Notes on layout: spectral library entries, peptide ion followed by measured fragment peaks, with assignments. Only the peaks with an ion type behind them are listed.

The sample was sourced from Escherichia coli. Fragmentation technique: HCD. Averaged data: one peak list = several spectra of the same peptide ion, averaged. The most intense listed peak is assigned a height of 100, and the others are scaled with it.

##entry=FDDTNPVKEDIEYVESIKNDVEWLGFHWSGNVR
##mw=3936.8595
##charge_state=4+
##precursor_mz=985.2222
MZ | Abundance | assignment
:-: | :-: | :-:
718.365 | 100 | y6
1059.515 | 94 | y9
855.424 | 57 | y7
532.285 | 57 | y5
972.482 | 41 | y16++
428.215 | 37 | y7++
1172.595 | 28 | y10
908.432 | 27 | y15++
1050.525 | 22 | y26+++
1358.673 | 21 | y11
1072.539 | 21 | y18++
1002.488 | 21 | y8
530.262 | 20 | y9++
1137.063 | 20 | y19++
593.221 | 17 | b5
445.252 | 16 | y4
1161.512 | 16 | b10
1487.713 | 16 | y12
980.970 | 15 | precursor-NH3++++
378.130 | 15 | b3
679.841 | 15 | y11++
1050.845 | 15 | y26+++ iso1
1290.604 | 14 | b22++
587.300 | 13 | y10++ iso1
1274.594 | 13 | b11
586.804 | 12 | y10++
1186.596 | 12 | y20++
702.324 | 12 | b12++
1128.550 | 11 | y19-NH3++
1566.697 | 11 | b13
325.224 | 10 | internal PVK
$$$$
Estimated confidence: near certain

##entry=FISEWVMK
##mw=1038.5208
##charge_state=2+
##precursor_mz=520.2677
MZ | Abundance | assignment
:-: | :-: | :-:
120.081 | 100 | F immonium
233.165 | 63 | a2
779.375 | 33 | y6
403.161 | 29 | internal SEW
159.092 | 24 | W immonium
278.153 | 17 | y2
129.102 | 13 | y1-H2O
502.230 | 12 | internal SEWV
147.113 | 11 | y1
377.222 | 9 | y3
563.301 | 8 | y4
261.160 | 6 | b2
130.087 | 5 | y1-NH3
217.082 | 5 | internal SE
286.155 | 4 | internal WV
892.460 | 4 | y7
258.160 | 4 | internal WV-CO
104.053 | 3 | M immonium
692.342 | 2 | y5
260.143 | 2 | y2-H2O
201.124 | 2 | internal IS
316.129 | 1 | internal EW
102.055 | 1 | E immonium
189.087 | 1 | internal SE-CO
385.150 | 1 | internal SEW-H2O
203.121 | 1 | internal VM-CO
231.115 | 1 | internal VM
173.129 | 1 | internal IS-CO
183.113 | 1 | internal IS-H2O
415.198 | 1 | internal EWV
$$$$
Estimated confidence: near certain

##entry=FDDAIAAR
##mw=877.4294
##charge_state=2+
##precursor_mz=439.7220
MZ | Abundance | assignment
:-: | :-: | :-:
120.079 | 100 | F immonium
616.335 | 57 | y6
731.360 | 41 | y7
501.309 | 32 | y5
175.117 | 25 | y1
235.108 | 21 | a2
430.273 | 21 | y4
317.190 | 21 | y3
378.126 | 15 | b3
263.100 | 13 | b2
300.161 | 8 | y3-NH3
431.269 | 7 | y4 iso1
158.091 | 6 | y1-NH3
713.354 | 6 | y7-H2O
229.129 | 5 | y2-NH3
246.154 | 4 | y2
302.095 | 3 | internal DDA
371.195 | 3 | internal DAIA
129.111 | 2 | R immonium
$$$$
Estimated confidence: near certain